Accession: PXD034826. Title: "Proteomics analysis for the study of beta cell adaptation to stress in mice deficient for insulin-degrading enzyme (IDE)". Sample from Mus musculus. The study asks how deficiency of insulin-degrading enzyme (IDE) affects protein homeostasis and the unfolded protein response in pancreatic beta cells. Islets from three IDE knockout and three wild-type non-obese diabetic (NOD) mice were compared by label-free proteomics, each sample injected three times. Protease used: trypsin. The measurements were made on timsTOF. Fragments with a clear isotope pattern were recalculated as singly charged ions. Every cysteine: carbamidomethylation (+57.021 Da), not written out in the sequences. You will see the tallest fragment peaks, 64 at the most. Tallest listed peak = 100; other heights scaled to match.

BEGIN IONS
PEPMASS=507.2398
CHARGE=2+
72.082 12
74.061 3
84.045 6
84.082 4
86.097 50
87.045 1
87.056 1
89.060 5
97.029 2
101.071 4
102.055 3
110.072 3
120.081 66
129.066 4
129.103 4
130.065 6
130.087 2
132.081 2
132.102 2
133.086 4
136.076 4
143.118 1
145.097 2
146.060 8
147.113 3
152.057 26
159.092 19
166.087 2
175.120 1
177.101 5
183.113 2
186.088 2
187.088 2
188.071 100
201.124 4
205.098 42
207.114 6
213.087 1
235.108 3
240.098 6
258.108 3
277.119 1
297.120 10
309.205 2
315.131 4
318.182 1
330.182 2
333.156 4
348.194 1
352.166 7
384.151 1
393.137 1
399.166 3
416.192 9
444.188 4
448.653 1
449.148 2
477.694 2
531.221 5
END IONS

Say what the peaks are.
205.098 -> y1; 352.166 -> y2; 258.108 -> b2; 315.131 -> b3; 187.088 -> y1-18; 240.098 -> b2-18; 297.120 -> b3-18; 444.188 -> b4-18; 102.055 -> a1; 183.113 -> int LS-18; 186.088 -> int QG; 201.124 -> int LS; 207.114 -> int SF-28; 235.108 -> int SF; 318.182 -> int GFL; 330.182 -> int FLS-18; 333.156 -> int QGF; 348.194 -> int FLS; 84.045 -> E-18 immonium; 86.097 -> L/I immonium; 101.071 -> Q immonium; 120.081 -> F immonium; 159.092 -> W immonium

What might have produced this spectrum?
EQGFLSFW
ID confidence: 90%
Other candidates: none in contention

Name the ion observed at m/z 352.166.
mz=352.166; ion=y2; description=the last 2 residues (FW), charge 1+